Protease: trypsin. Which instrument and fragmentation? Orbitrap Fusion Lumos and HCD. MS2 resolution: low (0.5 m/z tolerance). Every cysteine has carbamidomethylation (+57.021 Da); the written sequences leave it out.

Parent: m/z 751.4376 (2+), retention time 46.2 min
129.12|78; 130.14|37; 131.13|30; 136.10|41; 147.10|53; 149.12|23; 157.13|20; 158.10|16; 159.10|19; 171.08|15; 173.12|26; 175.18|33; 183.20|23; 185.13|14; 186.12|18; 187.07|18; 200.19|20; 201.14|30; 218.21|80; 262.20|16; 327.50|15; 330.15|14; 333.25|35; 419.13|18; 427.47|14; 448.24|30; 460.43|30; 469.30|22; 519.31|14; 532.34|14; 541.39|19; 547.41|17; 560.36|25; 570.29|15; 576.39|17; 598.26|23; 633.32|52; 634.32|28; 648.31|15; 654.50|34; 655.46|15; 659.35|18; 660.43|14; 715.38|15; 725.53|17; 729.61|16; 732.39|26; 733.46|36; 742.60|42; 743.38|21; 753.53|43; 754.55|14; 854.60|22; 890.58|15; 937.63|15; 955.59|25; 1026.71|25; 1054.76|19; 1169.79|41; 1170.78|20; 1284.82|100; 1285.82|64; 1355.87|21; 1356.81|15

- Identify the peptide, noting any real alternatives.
  * RLGTILVTTVDDAK - 0.99

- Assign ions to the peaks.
  a_1+ = 129.12, y_1+ = 147.10, y_2-H2O+ = 200.19, y_2-NH3+ = 201.14, y_2+ = 218.21, y_3+ = 333.25, y_4+ = 448.24, b_5+ = 541.39, y_5+ = 547.41, y_6+ = 648.31, b_6+ = 654.50, b_6+ isotope = 655.46, a_7+ = 725.53, y_7-NH3+ = 732.39, parent-H2O++ = 742.60, b_7+ = 753.53, b_7+ isotope = 754.55, b_8+ = 854.60, b_9-H2O+ = 937.63, b_9+ = 955.59, a_10+ = 1026.71, b_10+ = 1054.76, b_11+ = 1169.79, b_11+ isotope = 1170.78, b_12+ = 1284.82, b_12+ isotope = 1285.82, b_13+ = 1355.87, b_13+ isotope = 1356.81

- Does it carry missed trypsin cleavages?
  Number missed: 1, directly after R1.